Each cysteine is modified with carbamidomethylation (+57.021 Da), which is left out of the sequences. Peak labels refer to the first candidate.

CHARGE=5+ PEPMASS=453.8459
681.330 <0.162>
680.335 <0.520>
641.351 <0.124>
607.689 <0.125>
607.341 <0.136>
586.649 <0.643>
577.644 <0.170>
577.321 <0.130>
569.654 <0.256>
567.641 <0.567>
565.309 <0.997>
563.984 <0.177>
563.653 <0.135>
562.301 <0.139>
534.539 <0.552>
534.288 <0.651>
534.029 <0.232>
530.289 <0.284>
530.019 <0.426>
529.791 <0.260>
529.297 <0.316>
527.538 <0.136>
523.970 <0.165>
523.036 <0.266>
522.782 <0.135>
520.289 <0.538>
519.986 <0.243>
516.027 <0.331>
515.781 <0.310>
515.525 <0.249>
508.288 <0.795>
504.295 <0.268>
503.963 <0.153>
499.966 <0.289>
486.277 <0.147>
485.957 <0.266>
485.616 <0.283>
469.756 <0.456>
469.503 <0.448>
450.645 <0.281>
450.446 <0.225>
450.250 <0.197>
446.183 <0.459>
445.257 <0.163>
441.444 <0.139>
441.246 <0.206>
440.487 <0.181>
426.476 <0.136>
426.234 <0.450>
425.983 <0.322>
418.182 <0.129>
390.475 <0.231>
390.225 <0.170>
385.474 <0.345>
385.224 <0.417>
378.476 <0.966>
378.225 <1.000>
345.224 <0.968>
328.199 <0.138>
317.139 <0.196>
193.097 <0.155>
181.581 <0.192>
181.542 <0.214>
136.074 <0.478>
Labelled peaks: 345.224 = y3, 508.288 = y4, 565.309 = y5, 680.335 = y6, 569.654 = y15^3, 317.139 = b2, 446.183 = b3, 485.616 = b12^3, 529.297 = b13^3, 567.641 = b14^3, 586.649 = b15^3, 328.199 = y3-NH3, 418.182 = a3, 450.250 = p-H2O^5, 450.446 = p-NH3^5, 136.074 = imm(Y), 450.645 = p-NH3^5 M+1
Assignment: RCELARTLKRLGMDGYRGI
Match probability: 90%
Other contenders: none
Mods: only the fixed ones; Chemical formula: C95H165N33O27S2; Theoretical neutral mass: 2264.1994 Da; Explained intensity: 36%; Backbone bonds with an ion: 8 of 18; From protein: Lysozyme C (LYZ, P61626); Protein's organism: Homo sapiens; Precursor neutral mass: 2264.193 Da

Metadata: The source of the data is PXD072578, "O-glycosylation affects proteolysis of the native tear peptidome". The material is from Homo sapiens. The sample: material: tear fluid; extract: endogenous peptides (10 kDa filtrate). Digestion enzyme: none used. Recorded with HCD fragmentation (instrument: Orbitrap Eclipse).